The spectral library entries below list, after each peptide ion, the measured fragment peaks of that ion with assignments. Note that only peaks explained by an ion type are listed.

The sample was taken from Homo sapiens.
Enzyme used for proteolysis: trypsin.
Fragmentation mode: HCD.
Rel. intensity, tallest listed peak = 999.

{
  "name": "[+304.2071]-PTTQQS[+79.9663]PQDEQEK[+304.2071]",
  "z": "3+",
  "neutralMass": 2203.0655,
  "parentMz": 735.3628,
  "ions": [[226.1183,261,"int PQ"],[305.2137,420,"whole tag"],[341.1452,217,"int PQD"],[451.3188,999,"y1"],[485.3029,130,"b2-H2O"],[503.3137,530,"b2"],[562.3506,172,"y2-H2O"],[576.3668,124,"a3"],[580.3612,883,"y2"],[586.3504,252,"b3-H2O"],[589.3034,282,"y7++"],[604.3611,570,"b3"],[691.3914,226,"y3-NH3"],[704.4247,185,"a4"],[708.4194,481,"y3"],[714.4092,219,"b4-H2O"],[732.4194,963,"b4"],[819.4507,213,"y4-H2O"],[837.4618,356,"y4"],[860.4774,470,"b5"],[929.4987,810,"b6-H3PO4"],[952.4882,544,"y5"]]
}
Match probability: 0.99

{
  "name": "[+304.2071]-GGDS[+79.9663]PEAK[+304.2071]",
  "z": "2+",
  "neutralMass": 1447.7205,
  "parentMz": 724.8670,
  "ions": [[305.2136,148,"whole tag"],[362.2355,47,"b1"],[451.3187,193,"y1"],[522.3552,162,"y2"],[534.2828,238,"b3"],[603.3042,430,"b4-H3PO4"],[675.8777,999,"parent-H3PO4++"],[715.8589,63,"parent-H2O++"],[748.4503,494,"y4"],[817.4717,86,"y5-H3PO4"],[829.4001,56,"b6-H3PO4"]]
}
Match probability: 0.99